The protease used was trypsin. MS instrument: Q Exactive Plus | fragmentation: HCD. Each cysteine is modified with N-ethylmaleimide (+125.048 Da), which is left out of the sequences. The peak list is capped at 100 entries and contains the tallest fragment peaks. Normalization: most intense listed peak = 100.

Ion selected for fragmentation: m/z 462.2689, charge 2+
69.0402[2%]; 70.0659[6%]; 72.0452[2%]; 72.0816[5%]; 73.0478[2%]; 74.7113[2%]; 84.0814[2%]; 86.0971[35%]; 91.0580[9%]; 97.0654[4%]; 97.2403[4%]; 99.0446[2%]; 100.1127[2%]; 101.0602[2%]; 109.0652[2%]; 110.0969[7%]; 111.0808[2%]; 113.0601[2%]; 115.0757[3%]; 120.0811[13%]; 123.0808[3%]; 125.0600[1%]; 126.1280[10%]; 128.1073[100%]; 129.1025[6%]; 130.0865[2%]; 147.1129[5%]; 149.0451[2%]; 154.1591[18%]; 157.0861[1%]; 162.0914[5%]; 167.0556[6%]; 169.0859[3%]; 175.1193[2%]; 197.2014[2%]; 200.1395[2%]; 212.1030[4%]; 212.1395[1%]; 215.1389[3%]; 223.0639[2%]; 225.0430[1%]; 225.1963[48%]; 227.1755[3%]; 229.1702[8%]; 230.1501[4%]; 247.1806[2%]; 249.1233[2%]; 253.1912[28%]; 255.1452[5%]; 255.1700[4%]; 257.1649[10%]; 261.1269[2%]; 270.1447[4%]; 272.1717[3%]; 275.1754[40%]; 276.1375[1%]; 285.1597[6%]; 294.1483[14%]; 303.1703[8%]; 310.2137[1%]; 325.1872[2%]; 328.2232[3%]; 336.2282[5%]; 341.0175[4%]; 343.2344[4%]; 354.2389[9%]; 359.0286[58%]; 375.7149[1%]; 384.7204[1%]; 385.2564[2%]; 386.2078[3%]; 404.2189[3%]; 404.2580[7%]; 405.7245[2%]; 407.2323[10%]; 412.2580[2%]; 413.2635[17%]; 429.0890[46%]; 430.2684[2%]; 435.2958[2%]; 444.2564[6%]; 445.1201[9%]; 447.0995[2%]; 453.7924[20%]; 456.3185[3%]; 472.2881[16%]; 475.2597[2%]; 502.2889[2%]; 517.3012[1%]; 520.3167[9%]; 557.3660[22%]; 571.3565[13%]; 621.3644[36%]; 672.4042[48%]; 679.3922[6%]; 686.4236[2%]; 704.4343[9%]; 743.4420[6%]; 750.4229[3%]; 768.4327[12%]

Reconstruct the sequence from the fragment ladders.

With a charge of 2+, the precursor at m/z 462.2689 amounts to 922.523 Da as a neutral molecule.

Stepping through the y ions from the C-terminus, beginning from water plus a proton (19.018):
y1 147.1129: +128.0951 = K
y2 294.1483: +147.0354 = M(+15.99)
y3 407.2323: +113.0840 = L/I
y4 520.3167: +113.0844 = L/I
y5 621.3644: +101.0477 = T
y6 768.4327: +147.0683 = F
Difference between MH+ and the last y ion: 155.10 = L/I with the terminal +42.01

b series | from N-terminus | start H+ (1.007):
b? 303.1703: +302.1630 = a stretch of undetermined residues
b? 404.2189: +101.0486 = T
b? 517.3012: +113.0823 = L/I
Last b ion to MH+ minus water: 388.22 = a stretch of undetermined residues

The peptide comes out as [Acetyl]-LFTLLM[Oxidation]K, calculated mass 922.520 Da. The ladders do not distinguish L from I.

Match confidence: good
Fragment annotation:
84.0814 K-NH3 immonium
86.0971 L/I immonium
120.0811 F immonium
128.1073 a1
129.1025 y1-H2O
130.0865 y1-NH3
147.1129 y1
230.1501 y2-CH4SO
275.1754 a2
276.1375 y2-H2O
285.1597 b2-H2O
294.1483 y2
303.1703 b2
310.2137 int TLL-H2O
328.2232 int TLL
343.2344 y3-CH4SO
375.7149 y6-H2O(2+)
384.7204 y6(2+)
386.2078 b3-H2O
404.2189 b3
407.2323 y3
430.2684 parent-CH4SO(2+)
456.3185 y4-CH4SO
475.2597 int TLLM[Oxidation]
517.3012 b4
520.3167 y4
557.3660 y5-CH4SO
621.3644 y5
704.4343 y6-CH4SO
750.4229 y6-H2O
768.4327 y6